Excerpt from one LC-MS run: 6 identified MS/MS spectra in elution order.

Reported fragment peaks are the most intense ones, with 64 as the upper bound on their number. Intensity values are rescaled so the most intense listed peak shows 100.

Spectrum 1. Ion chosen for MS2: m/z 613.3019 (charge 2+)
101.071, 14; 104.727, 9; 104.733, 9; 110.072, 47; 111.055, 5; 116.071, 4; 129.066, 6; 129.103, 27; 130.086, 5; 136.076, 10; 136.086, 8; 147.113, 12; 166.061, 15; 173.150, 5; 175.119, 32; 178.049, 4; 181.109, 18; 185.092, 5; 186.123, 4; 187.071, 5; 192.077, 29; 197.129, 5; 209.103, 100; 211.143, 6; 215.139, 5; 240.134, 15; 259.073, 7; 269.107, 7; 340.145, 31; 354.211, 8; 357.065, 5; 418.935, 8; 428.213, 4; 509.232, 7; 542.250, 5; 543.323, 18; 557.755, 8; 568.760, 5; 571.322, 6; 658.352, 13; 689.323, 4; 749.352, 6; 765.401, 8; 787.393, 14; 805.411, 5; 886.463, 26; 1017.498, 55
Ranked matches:
  AHMVEDTAPVR	99%
Modifications: none
Species: Bordetella bronchiseptica
Stretches of unproven order: A1-H2, T7-V10
Annotated peaks:
101.071, 14 ?; 104.727, 9 ?; 104.733, 9 ?; 110.072, 47 H immonium; 111.055, 5 ?; 116.071, 4 ?; 129.066, 6 ?; 129.103, 27 ?; 130.086, 5 ?; 136.076, 10 ?; 136.086, 8 ?; 147.113, 12 ?; 166.061, 15 ?; 173.150, 5 ?; 175.119, 32 y1+; 178.049, 4 ?; 181.109, 18 a2+; 185.092, 5 ?; 186.123, 4 ?; 187.071, 5 ?; 192.077, 29 ?; 197.129, 5 int(PV); 209.103, 100 b2+; 211.143, 6 ?; 215.139, 5 ?; 240.134, 15 ?; 259.073, 7 ?; 269.107, 7 int(HM); 340.145, 31 b3+; 354.211, 8 y3-NH3+; 357.065, 5 ?; 418.935, 8 ?; 428.213, 4 ?; 509.232, 7 ?; 542.250, 5 ?; 543.323, 18 y5+; 557.755, 8 ?; 568.760, 5 ?; 571.322, 6 ?; 658.352, 13 y6+; 689.323, 4 ?; 749.352, 6 ?; 765.401, 8 ?; 787.393, 14 y7+; 805.411, 5 ?; 886.463, 26 y8+; 1017.498, 55 y9+

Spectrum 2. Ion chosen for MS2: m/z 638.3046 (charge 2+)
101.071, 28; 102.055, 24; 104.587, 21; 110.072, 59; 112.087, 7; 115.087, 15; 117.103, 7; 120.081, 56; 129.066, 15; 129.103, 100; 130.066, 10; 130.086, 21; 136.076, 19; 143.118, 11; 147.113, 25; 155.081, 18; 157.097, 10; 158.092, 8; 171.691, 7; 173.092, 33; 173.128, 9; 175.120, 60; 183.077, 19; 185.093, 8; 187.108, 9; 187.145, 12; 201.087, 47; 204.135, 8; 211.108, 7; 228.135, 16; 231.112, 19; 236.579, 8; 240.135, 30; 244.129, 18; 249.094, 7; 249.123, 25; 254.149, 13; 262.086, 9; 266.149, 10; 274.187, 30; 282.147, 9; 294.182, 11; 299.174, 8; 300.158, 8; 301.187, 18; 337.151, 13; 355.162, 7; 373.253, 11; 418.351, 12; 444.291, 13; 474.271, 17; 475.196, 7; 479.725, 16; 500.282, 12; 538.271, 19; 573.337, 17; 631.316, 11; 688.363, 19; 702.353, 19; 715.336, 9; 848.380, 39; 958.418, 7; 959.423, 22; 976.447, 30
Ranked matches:
  EAVQC[Carbamidomethyl]DEAVVR	99%
Modifications: carbamidomethylation on C5
Species: Bordetella bronchiseptica
Stretches of unproven order: E1-A2
Annotated peaks:
101.071, 28 Q immonium; 102.055, 24 a1+; 104.587, 21 ?; 110.072, 59 ?; 112.087, 7 R-NH3 immonium; 115.087, 15 ?; 117.103, 7 ?; 120.081, 56 ?; 129.066, 15 ?; 129.103, 100 ?; 130.066, 10 ?; 130.086, 21 ?; 136.076, 19 ?; 143.118, 11 ?; 147.113, 25 ?; 155.081, 18 ?; 157.097, 10 ?; 158.092, 8 y1-NH3+; 171.691, 7 ?; 173.092, 33 a2+; 173.128, 9 ?; 175.120, 60 y1+; 183.077, 19 b2-H2O+; 185.093, 8 ?; 187.108, 9 ?; 187.145, 12 ?; 201.087, 47 b2+; 204.135, 8 ?; 211.108, 7 ?; 228.135, 16 ?; 231.112, 19 ?; 236.579, 8 ?; 240.135, 30 ?; 244.129, 18 ?; 249.094, 7 ?; 249.123, 25 ?; 254.149, 13 ?; 262.086, 9 ?; 266.149, 10 ?; 274.187, 30 y2+; 282.147, 9 b3-H2O+; 294.182, 11 ?; 299.174, 8 int(AVQ); 300.158, 8 b3+; 301.187, 18 ?; 337.151, 13 ?; 355.162, 7 ?; 373.253, 11 y3+; 418.351, 12 ?; 444.291, 13 y4+; 474.271, 17 ?; 475.196, 7 ?; 479.725, 16 y8-H2O++; 500.282, 12 ?; 538.271, 19 y9++; 573.337, 17 y5+; 631.316, 11 ?; 688.363, 19 y6+; 702.353, 19 ?; 715.336, 9 ?; 848.380, 39 y7+; 958.418, 7 ?; 959.423, 22 y8-NH3+; 976.447, 30 y8+

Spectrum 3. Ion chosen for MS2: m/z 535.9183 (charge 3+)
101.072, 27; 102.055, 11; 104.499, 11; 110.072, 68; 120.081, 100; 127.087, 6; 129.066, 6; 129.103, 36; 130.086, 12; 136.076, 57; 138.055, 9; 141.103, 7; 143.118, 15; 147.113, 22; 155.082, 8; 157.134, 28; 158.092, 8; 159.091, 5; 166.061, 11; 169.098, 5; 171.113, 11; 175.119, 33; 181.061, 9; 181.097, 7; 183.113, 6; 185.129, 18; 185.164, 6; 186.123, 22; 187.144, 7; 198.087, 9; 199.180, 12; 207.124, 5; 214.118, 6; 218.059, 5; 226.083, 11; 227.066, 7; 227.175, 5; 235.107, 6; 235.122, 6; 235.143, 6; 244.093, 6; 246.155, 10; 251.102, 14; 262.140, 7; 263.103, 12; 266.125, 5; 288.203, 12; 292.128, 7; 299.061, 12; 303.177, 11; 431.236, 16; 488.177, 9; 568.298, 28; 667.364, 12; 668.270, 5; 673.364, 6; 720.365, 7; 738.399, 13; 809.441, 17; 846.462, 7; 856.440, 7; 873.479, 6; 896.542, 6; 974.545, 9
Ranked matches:
  QDFDYQAAVHQGAR	99%
Modifications: none
Species: Bordetella bronchiseptica
Stretches of unproven order: Q1-D2, F3-Q6
Annotated peaks:
101.072, 27 a1+; 102.055, 11 ?; 104.499, 11 ?; 110.072, 68 H immonium; 120.081, 100 F immonium; 127.087, 6 ?; 129.066, 6 int(GA); 129.103, 36 ?; 130.086, 12 ?; 136.076, 57 Y immonium; 138.055, 9 ?; 141.103, 7 ?; 143.118, 15 int(AV-CO); 147.113, 22 ?; 155.082, 8 ?; 157.134, 28 ?; 158.092, 8 y1-NH3+; 159.091, 5 ?; 166.061, 11 ?; 169.098, 5 ?; 171.113, 11 int(AV); 175.119, 33 y1+; 181.061, 9 ?; 181.097, 7 ?; 183.113, 6 ?; 185.129, 18 ?; 185.164, 6 ?; 186.123, 22 ?; 187.144, 7 ?; 198.087, 9 ?; 199.180, 12 ?; 207.124, 5 ?; 214.118, 6 ?; 218.059, 5 ?; 226.083, 11 b2-H2O+; 227.066, 7 b2-NH3+; 227.175, 5 ?; 235.107, 6 int(DF-CO); 235.122, 6 ?; 235.143, 6 ?; 244.093, 6 b2+; 246.155, 10 y2+; 251.102, 14 ?; 262.140, 7 ?; 263.103, 12 int(DF); 266.125, 5 int(HQ); 288.203, 12 ?; 292.128, 7 int(YQ); 299.061, 12 ?; 303.177, 11 y3+; 431.236, 16 y4+; 488.177, 9 b4-H2O+; 568.298, 28 y5+; 667.364, 12 y6+; 668.270, 5 ?; 673.364, 6 ?; 720.365, 7 ?; 738.399, 13 y7+; 809.441, 17 y8+; 846.462, 7 ?; 856.440, 7 ?; 873.479, 6 ?; 896.542, 6 ?; 974.545, 9 ?

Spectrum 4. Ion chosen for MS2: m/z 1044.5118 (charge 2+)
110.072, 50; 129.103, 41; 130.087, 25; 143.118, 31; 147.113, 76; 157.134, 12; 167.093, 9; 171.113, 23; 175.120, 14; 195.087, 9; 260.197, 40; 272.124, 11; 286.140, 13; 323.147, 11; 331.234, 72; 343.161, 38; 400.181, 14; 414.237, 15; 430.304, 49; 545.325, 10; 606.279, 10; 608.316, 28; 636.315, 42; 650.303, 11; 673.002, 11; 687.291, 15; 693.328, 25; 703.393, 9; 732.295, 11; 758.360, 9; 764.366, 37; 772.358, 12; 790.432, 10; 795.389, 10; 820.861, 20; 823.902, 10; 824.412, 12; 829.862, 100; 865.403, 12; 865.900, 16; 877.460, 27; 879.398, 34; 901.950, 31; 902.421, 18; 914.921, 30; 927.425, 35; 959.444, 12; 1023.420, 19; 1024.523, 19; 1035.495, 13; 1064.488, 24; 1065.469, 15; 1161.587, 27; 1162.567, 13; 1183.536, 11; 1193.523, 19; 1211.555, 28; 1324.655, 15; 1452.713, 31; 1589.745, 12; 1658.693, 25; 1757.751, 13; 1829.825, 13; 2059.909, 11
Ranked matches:
  AVDGVGHGAYHFSSGTDVAIK	99%
Modifications: none
Species: Bordetella bronchiseptica
Stretches of unproven order: A1-V2, G15-T16
Annotated peaks:
110.072, 50 H immonium; 129.103, 41 y1-H2O+; 130.087, 25 y1-NH3+; 143.118, 31 a2+; 147.113, 76 y1+; 157.134, 12 ?; 167.093, 9 int(GH-CO); 171.113, 23 b2+; 175.120, 14 ?; 195.087, 9 int(GH); 260.197, 40 y2+; 272.124, 11 int(VDG); 286.140, 13 b3+; 323.147, 11 int(GHGA); 331.234, 72 y3+; 343.161, 38 b4+; 400.181, 14 ?; 414.237, 15 ?; 430.304, 49 y4+; 545.325, 10 y5+; 606.279, 10 b12++; 608.316, 28 a7+; 636.315, 42 b7+; 650.303, 11 ?; 673.002, 11 ?; 687.291, 15 ?; 693.328, 25 b8+; 703.393, 9 y7+; 732.295, 11 ?; 758.360, 9 ?; 764.366, 37 b9+; 772.358, 12 b16++; 790.432, 10 y8+; 795.389, 10 y15++; 820.861, 20 b17-H2O++; 823.902, 10 y16++; 824.412, 12 ?; 829.862, 100 b17++; 865.403, 12 ?; 865.900, 16 ?; 877.460, 27 y9+; 879.398, 34 b18++; 901.950, 31 y18++; 902.421, 18 ?; 914.921, 30 b19++; 927.425, 35 b10+; 959.444, 12 y19++; 1023.420, 19 ?; 1024.523, 19 y10+; 1035.495, 13 precursor-H2O++; 1064.488, 24 b11+; 1065.469, 15 ?; 1161.587, 27 y11+; 1162.567, 13 ?; 1183.536, 11 ?; 1193.523, 19 ?; 1211.555, 28 b12+; 1324.655, 15 y12+; 1452.713, 31 y14+; 1589.745, 12 y15+; 1658.693, 25 b17+; 1757.751, 13 ?; 1829.825, 13 ?; 2059.909, 11 ?

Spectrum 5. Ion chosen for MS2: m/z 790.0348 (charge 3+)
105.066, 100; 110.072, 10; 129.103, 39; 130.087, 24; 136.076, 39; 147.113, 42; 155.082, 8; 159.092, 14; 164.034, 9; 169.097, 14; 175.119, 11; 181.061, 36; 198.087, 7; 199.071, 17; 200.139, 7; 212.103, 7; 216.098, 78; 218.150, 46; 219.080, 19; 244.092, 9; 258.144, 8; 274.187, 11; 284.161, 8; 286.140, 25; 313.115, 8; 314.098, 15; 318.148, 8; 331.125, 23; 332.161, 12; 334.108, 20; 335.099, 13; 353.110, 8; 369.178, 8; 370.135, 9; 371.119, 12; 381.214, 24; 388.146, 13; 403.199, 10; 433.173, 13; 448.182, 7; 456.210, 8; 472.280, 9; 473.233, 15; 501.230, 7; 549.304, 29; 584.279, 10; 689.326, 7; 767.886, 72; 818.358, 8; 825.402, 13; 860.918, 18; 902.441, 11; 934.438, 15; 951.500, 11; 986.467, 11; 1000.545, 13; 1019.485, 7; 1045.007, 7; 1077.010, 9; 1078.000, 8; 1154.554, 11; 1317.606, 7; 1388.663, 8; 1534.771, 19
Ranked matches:
  SQDGLM[Oxidation]ADPNSERPGFTPAYAK	99%
Modifications: oxidation on M6
Species: Bordetella bronchiseptica
Stretches of unproven order: S1-Q2, P9-R13, P14-T17, P18-A19
Annotated peaks:
105.066, 100 ?; 110.072, 10 ?; 129.103, 39 y1-H2O+; 130.087, 24 y1-NH3+; 136.076, 39 Y immonium; 147.113, 42 y1+; 155.082, 8 int(PG); 159.092, 14 ?; 164.034, 9 ?; 169.097, 14 int(PA); 175.119, 11 ?; 181.061, 36 ?; 198.087, 7 b2-H2O+; 199.071, 17 b2-NH3+; 200.139, 7 y2-H2O+; 212.103, 7 int(PN); 216.098, 78 b2+; 218.150, 46 y2+; 219.080, 19 int(M[Oxidation]A); 244.092, 9 int(QD); 258.144, 8 ?; 274.187, 11 ?; 284.161, 8 ?; 286.140, 25 int(DGL); 313.115, 8 b3-H2O+; 314.098, 15 b3-NH3+; 318.148, 8 int(GLM[Oxidation]); 331.125, 23 b3+; 332.161, 12 int(PAY); 334.108, 20 int(M[Oxidation]AD); 335.099, 13 ?; 353.110, 8 ?; 369.178, 8 ?; 370.135, 9 b4-H2O+; 371.119, 12 b4-NH3+; 381.214, 24 y3+; 388.146, 13 b4+; 403.199, 10 int(PGFT); 433.173, 13 int(DGLM[Oxidation]); 448.182, 7 ?; 456.210, 8 ?; 472.280, 9 ?; 473.233, 15 a5+; 501.230, 7 b5+; 549.304, 29 y5+; 584.279, 10 int(PNSER); 689.326, 7 ?; 767.886, 72 y14++; 818.358, 8 ?; 825.402, 13 y15++; 860.918, 18 y16++; 902.441, 11 y17-CH4SO++; 934.438, 15 y17++; 951.500, 11 y9+; 986.467, 11 ?; 1000.545, 13 ?; 1019.485, 7 y19++; 1045.007, 7 y20-CH4SO++; 1077.010, 9 y20++; 1078.000, 8 ?; 1154.554, 11 ?; 1317.606, 7 ?; 1388.663, 8 ?; 1534.771, 19 y14+

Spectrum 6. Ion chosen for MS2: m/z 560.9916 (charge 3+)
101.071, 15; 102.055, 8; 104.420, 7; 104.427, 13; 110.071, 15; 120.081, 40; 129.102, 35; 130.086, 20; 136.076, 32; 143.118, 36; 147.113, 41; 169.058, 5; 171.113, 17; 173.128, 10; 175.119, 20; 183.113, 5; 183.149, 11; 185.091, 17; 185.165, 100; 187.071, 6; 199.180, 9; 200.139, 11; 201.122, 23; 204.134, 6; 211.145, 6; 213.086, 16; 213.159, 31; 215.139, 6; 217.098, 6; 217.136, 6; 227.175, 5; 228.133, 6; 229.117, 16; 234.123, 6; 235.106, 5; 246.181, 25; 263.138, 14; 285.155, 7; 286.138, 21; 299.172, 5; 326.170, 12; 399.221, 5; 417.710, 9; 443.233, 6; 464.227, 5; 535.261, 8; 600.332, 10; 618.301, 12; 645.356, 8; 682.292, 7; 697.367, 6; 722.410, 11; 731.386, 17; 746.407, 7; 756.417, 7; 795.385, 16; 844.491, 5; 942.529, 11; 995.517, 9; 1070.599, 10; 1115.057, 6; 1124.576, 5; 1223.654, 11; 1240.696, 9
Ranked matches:
  VIVEGLQSVRPGAEVK	90%
Modifications: none
Species: Bordetella bronchiseptica
Stretches of unproven order: V1-I2, V3-E4, G5-L6, S8-R10, P11-E14
Annotated peaks:
101.071, 15 Q immonium; 102.055, 8 E immonium; 104.420, 7 ?; 104.427, 13 ?; 110.071, 15 ?; 120.081, 40 ?; 129.102, 35 y1-H2O+; 130.086, 20 y1-NH3+; 136.076, 32 ?; 143.118, 36 ?; 147.113, 41 y1+; 169.058, 5 ?; 171.113, 17 ?; 173.128, 10 ?; 175.119, 20 ?; 183.113, 5 ?; 183.149, 11 ?; 185.091, 17 ?; 185.165, 100 a2+; 187.071, 6 ?; 199.180, 9 ?; 200.139, 11 ?; 201.122, 23 ?; 204.134, 6 ?; 211.145, 6 ?; 213.086, 16 ?; 213.159, 31 b2+; 215.139, 6 ?; 217.098, 6 ?; 217.136, 6 ?; 227.175, 5 ?; 228.133, 6 ?; 229.117, 16 ?; 234.123, 6 ?; 235.106, 5 ?; 246.181, 25 y2+; 263.138, 14 ?; 285.155, 7 ?; 286.138, 21 int(VEG); 299.172, 5 int(GLQ); 326.170, 12 ?; 399.221, 5 int(IVEG); 417.710, 9 ?; 443.233, 6 ?; 464.227, 5 ?; 535.261, 8 ?; 600.332, 10 y6+; 618.301, 12 ?; 645.356, 8 b13-NH3++; 682.292, 7 ?; 697.367, 6 ?; 722.410, 11 b7-NH3+; 731.386, 17 ?; 746.407, 7 ?; 756.417, 7 ?; 795.385, 16 ?; 844.491, 5 ?; 942.529, 11 y9+; 995.517, 9 ?; 1070.599, 10 y10+; 1115.057, 6 ?; 1124.576, 5 ?; 1223.654, 11 ?; 1240.696, 9 y12+

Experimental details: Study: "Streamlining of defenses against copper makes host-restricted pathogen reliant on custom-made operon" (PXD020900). Derived from Bordetella bronchiseptica. French press lysis; ultracentrifugation into soluble and insoluble fractions; short SDS-PAGE stacking, one gel slice per sample, in-gel trypsin digestion; nanoLC C18 500 mm, 170 min gradient; Q Exactive HCD top-15 DDA. The sample: material: cells; medium: Stainer-Scholte medium. Protease used: trypsin. Instrument = Q Exactive.